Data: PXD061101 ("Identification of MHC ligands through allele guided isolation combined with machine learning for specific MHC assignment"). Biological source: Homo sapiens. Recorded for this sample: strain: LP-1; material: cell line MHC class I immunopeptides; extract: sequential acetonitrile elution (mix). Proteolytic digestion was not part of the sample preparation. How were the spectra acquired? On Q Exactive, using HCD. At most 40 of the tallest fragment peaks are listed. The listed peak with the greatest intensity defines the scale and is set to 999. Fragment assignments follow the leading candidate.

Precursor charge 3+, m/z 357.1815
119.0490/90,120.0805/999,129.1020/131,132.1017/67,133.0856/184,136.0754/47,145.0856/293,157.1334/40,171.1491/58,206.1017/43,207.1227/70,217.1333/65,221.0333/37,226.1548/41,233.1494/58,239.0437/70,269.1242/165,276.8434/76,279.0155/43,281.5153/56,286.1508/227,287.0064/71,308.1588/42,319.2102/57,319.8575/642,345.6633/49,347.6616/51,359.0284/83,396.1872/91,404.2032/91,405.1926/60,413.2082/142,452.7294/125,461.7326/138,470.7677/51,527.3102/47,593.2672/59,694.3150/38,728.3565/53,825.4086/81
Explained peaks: 132.1017 = y1 +L | 233.1494 = y2 +T | 728.3565 = y6 | 825.4086 = y7 +P | 413.2082 = y7++ | 461.7326 = y8++ +P | 308.1588 = y8+++ | 404.2032 = y7-H2O++ | 452.7294 = y8-H2O++ | 217.1333 = a2 | 593.2672 = internal PKDDH | 694.3150 = internal PKDDHT | 120.0805 = imm. F
Suggested sequence: FPPKDDHTL
How sure: almost certain, 99%
Modifications: none | Chemical formula: C49H72N12O15 | Precursor error: -1.2 ppm | Bond coverage: 5 of 8 | From protein: DNA topoisomerase 2-alpha (TOP2A, P11388) | Protein's organism: Homo sapiens | Precursor neutral mass: 1068.523 Da | Order not fixed by the main ion series: K4-H7